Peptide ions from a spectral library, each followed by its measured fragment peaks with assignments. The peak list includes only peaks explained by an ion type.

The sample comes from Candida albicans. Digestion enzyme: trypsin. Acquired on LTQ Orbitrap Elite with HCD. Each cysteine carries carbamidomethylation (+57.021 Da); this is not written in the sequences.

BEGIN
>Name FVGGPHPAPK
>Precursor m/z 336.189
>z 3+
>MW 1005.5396
ProductMz | intensity | annotation
760.417 | 0.04 | y8
412.258 | 0.09 | y4
403.210 | 0.02 | PHPA internal
380.711 | 0.05 | y8 2+
352.199 | 0.02 | y7 2+
349.164 | 0.07 | GGPH internal
323.688 | 0.02 | y6 2+
315.203 | 0.02 | y3
292.142 | 0.02 | GPH internal
275.161 | 0.02 | y5 2+
244.167 | 0.19 | y2
226.156 | 0.04 | y2-H2O
219.150 | 0.14 | a2
147.114 | 0.26 | y1
130.087 | 0.15 | y1-NH3
129.103 | 0.36 | y1-H2O
120.082 | 1.00 | F immonium
110.072 | 0.16 | H immonium
END
P(correct): 99%

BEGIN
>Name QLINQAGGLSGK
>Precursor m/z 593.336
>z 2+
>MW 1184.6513
ProductMz | intensity | annotation
944.522 | 0.45 | y10
877.492 | 0.05 | b9-H2O
831.437 | 0.62 | y9
814.412 | 0.11 | y9-NH3
764.407 | 0.09 | b8-H2O
717.392 | 0.19 | y8
700.369 | 0.19 | y8-NH3
651.353 | 0.05 | b6-NH3
650.367 | 0.04 | b6-H2O
589.335 | 0.51 | y7
584.332 | 0.44 | precursor-H2O 2+
580.315 | 0.07 | b5-NH3
579.328 | 0.04 | b5-H2O
518.296 | 0.52 | y6
469.281 | 0.05 | b4
461.275 | 0.16 | y5
451.267 | 0.05 | b4-H2O
404.252 | 0.09 | y4
356.194 | 0.07 | INQ internal
355.236 | 0.18 | b3
338.209 | 0.08 | b3-NH3
337.225 | 0.09 | b3-H2O
314.147 | 0.06 | NQA internal
291.168 | 0.48 | y3
273.157 | 0.05 | y3-H2O
243.111 | 0.16 | NQ internal
242.151 | 0.52 | b2
228.136 | 0.21 | IN internal
225.124 | 0.12 | b2-NH3
224.141 | 0.43 | b2-H2O
214.156 | 1.00 | a2
204.136 | 0.38 | y2
200.140 | 0.04 | IN-CO internal
186.125 | 0.10 | y2-H2O
186.089 | 0.09 | AGG internal
147.114 | 0.31 | y1
130.087 | 0.18 | y1-NH3
129.103 | 0.47 | y1-H2O
129.067 | 0.14 | AG internal
101.072 | 0.25 | a1
END
P(correct): 99%

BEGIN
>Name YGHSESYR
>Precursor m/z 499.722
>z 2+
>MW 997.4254
ProductMz | intensity | annotation
835.375 | 0.09 | y7
778.353 | 0.06 | y6
641.292 | 0.69 | y5
623.282 | 0.06 | y5-H2O
554.262 | 0.14 | y4
425.217 | 0.12 | y3
418.190 | 0.14 | y7 2+
409.185 | 0.10 | y7-H2O 2+
389.679 | 0.31 | y6 2+
380.674 | 0.15 | y6-H2O 2+
358.153 | 0.07 | b3
340.142 | 0.07 | b3-H2O
175.120 | 0.27 | y1
158.093 | 0.08 | y1-NH3
136.077 | 0.42 | Y immonium
112.088 | 0.05 | R-NH3 immonium
110.072 | 1.00 | H immonium
102.056 | 0.09 | E immonium
END
P(correct): 99%